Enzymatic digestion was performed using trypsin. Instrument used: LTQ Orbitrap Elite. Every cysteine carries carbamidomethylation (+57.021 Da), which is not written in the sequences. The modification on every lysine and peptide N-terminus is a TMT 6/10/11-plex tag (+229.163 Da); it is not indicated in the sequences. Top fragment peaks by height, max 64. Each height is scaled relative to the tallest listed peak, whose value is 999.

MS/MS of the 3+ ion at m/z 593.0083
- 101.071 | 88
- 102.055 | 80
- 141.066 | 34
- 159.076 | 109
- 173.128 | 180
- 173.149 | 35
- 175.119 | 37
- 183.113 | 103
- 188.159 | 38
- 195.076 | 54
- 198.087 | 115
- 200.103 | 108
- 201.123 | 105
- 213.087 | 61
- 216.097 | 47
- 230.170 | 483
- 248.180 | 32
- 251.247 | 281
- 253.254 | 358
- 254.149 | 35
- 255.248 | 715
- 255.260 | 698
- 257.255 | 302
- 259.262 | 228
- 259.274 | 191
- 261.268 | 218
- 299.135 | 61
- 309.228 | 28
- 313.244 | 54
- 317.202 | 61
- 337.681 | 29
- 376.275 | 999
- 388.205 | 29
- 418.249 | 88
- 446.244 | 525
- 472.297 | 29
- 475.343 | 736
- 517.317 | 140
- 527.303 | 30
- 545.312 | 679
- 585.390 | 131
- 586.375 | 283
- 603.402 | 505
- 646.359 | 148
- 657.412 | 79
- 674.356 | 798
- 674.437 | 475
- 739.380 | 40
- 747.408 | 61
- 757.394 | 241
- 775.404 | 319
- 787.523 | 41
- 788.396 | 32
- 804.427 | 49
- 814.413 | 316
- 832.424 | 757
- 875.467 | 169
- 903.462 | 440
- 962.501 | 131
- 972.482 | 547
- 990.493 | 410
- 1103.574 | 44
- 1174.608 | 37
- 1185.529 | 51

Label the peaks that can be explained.
101.07 → immonium Q
102.06 → immonium E
141.07 → int. TG-H2O
159.08 → int. TG
173.13 → int. SL-CO
183.11 → int. SL-H2O
198.09 → int. GAS-H2O
200.10 → int. AQ
201.12 → int. SL
216.10 → int. GAS
230.17 → whole tag
317.20 → b1
376.28 → y1
418.25 → a2
446.24 → b2
475.34 → y2
517.32 → a3
527.30 → b3-H2O
545.31 → b3
585.39 → y3-H2O
586.38 → y3-NH3
603.40 → y3
646.36 → a4
657.41 → y4-NH3
674.36 → b4
674.44 → y4
747.41 → a5
757.39 → b5-H2O
775.40 → b5
787.52 → y5
804.43 → a6
814.41 → b6-H2O
832.42 → b6
875.47 → a7
903.46 → b7
962.50 → a8
972.48 → b8-H2O
990.49 → b8
1103.57 → b9
1174.61 → b10

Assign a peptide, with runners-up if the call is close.
SEVETGASLAQVK
Certainty: 99%

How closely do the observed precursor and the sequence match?
The theoretical value, m/z 593.0084, yields a relative error of -0.2 ppm.